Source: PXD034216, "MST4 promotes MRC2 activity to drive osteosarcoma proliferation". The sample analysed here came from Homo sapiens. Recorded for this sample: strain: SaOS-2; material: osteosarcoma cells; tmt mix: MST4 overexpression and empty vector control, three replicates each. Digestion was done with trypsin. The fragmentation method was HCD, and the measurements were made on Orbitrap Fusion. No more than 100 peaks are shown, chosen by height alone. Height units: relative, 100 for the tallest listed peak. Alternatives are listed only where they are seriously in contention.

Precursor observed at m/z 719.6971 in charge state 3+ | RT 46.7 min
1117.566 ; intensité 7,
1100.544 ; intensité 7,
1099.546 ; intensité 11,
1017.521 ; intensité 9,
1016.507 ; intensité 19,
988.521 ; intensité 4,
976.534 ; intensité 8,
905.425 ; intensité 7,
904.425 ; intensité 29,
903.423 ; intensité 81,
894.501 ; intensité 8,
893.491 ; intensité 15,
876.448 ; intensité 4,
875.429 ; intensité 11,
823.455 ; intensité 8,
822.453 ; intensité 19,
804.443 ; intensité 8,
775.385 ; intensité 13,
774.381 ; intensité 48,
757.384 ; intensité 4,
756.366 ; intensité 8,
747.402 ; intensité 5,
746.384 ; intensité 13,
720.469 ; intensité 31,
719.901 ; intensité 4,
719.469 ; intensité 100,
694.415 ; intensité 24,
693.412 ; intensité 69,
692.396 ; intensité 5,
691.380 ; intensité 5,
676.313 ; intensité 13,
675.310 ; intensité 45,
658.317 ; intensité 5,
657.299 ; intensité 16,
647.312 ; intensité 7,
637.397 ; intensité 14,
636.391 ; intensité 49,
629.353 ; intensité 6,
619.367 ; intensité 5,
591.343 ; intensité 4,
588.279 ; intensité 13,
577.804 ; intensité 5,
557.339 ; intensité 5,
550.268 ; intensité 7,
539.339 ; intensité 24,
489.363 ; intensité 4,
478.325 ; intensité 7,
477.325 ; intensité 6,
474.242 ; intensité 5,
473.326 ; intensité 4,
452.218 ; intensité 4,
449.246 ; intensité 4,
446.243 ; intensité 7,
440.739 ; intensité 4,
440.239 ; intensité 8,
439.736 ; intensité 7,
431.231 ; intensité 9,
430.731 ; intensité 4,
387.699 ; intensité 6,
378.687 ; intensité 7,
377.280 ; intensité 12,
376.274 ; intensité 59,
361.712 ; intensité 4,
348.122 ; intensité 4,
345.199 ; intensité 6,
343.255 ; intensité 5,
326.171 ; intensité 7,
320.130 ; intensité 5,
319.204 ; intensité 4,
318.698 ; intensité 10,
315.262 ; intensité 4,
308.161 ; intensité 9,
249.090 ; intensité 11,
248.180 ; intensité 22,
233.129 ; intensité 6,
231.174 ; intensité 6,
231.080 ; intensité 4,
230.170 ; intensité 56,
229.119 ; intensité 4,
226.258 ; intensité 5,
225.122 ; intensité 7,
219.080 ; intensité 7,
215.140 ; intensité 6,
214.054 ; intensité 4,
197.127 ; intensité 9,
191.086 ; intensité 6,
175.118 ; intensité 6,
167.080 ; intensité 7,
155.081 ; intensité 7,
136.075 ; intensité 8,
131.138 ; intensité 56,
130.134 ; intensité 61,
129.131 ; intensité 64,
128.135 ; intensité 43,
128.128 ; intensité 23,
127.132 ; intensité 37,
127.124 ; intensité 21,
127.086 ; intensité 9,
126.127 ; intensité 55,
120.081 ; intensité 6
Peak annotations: 376.274 y1; 539.339 y2; 636.391 y3; 318.698 y3++; 693.412 y4; 822.453 y5; 893.491 y6; 345.199 b1; 474.242 b2; 588.279 b3; 675.310 b4; 774.381 b5; 903.423 b6; 1016.507 b7; 1117.566 b8; 619.367 y3-NH3; 804.443 y5-H2O; 976.534 y7-CH4SO; 657.299 b4-H2O; 756.366 b5-H2O; 1099.546 b8-H2O; 446.243 a2; 746.384 a5; 875.429 a6; 127.086 int. GP-CO; 155.081 int. GP; 191.086 int. M[+15.9949]A-CO; 197.127 int. LT-H2O; 215.140 int. LT; 219.080 int. M[+15.9949]A; 229.119 int. VE; 231.080 int. TM[+15.9949]-H2O; 249.090 int. TM[+15.9949]; 348.122 int. M[+15.9949]AE; 136.075 immonium Y; 230.170 cleaved tag; 126.127 tag reporter; 127.124 tag reporter; 127.132 tag reporter; 128.128 tag reporter; 128.135 tag reporter; 129.131 tag reporter; 130.134 tag reporter; 131.138 tag reporter; 231.174 cleaved tag 13C; 377.280 y1 13C; 637.397 y3 13C; 676.313 b4 13C; 694.415 y4 13C; 775.385 b5 13C; 823.455 y5 13C; 894.501 y6 13C; 904.425 b6 13C; 905.425 b6 13C2; 1100.544 b8-H2O 13C
Hits:
1. [+229.1629]-DENSVELTM[+15.9949]AEGPYK[+229.1629]: 99%
Calculated monoisotopic mass: 2156.0713 Da | Mass error: -0.8 ppm | Explained intensity: 75% | Bonds covered: 14 of 14 | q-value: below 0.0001 | Species: Homo sapiens | Observed mass: 2156.069 Da | Residues the ladder does not order: none